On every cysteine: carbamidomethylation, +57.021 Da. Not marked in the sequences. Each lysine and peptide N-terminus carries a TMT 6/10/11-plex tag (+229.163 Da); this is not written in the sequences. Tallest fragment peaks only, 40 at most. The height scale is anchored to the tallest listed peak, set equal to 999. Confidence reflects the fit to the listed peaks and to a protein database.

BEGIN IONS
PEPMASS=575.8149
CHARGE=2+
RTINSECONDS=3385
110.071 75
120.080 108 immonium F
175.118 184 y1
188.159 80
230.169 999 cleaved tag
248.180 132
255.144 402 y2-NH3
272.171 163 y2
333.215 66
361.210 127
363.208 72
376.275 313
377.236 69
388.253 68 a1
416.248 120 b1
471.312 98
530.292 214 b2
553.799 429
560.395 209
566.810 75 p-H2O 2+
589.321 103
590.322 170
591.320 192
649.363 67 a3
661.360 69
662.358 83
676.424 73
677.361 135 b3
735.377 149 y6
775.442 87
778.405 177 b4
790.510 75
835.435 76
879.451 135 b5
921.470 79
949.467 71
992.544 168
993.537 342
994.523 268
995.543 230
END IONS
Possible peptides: {"WNFTTPR": 0.99}
Modified residues: only the fixed ones | Elemental formula: C51[13C]4H80N13[15N]O13 | Precursor mass error: +1.6 ppm | Share of listed intensity explained: 44% | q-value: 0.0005

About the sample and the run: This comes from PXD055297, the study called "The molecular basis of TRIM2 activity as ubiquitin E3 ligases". Species in the dataset: Homo sapiens and Mus musculus. Experimental condition: method: TMT isobaric labelling, high pH reversed-phase fractionation, nanoLC-MS/MS DDA; fraction: fraction 3. Peptides were produced with trypsin as the protease. Fragmentation by HCD.